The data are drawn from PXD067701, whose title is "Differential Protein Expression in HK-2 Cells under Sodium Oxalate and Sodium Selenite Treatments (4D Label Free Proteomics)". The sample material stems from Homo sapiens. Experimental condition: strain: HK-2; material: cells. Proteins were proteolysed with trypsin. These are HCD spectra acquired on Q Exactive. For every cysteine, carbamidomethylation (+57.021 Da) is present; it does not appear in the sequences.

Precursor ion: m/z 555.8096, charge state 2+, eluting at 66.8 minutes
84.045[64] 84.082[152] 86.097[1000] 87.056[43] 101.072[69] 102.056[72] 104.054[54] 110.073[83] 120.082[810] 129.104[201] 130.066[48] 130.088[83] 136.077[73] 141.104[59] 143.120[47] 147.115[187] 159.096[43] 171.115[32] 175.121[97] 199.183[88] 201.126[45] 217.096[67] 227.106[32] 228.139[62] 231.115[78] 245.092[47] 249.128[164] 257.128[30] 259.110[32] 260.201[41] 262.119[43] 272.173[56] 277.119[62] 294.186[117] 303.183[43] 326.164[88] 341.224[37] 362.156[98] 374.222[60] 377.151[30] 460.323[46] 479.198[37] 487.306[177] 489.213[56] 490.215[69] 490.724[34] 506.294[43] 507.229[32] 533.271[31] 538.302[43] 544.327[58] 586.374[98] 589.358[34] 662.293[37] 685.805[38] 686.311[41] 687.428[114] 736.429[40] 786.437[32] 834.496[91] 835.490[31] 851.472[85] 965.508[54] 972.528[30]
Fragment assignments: y1 175.12 | y2 303.18 | y3 374.22 | y4 487.31 | y5 586.37 | y6 687.43 | y7 834.50 | b2 277.12 | b2-18 259.11 | b4-18 507.23 | a1 102.06 | a2 249.13 | int. TV 201.13 | imm(E-18) 84.05 | imm(L/I) 86.10 | imm(Q) 101.07 | imm(F) 120.08
Call: EFFTVLAQR - firm
Modified residues: none | Chemical formula: C52H79N13O14 | Monoisotopic mass: 1109.5869 Da | Precursor error: +15.9 ppm | Bonds covered: 7 of 8 | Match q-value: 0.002 | Species: Homo sapiens | Order not fixed by the main ion series: E1-F2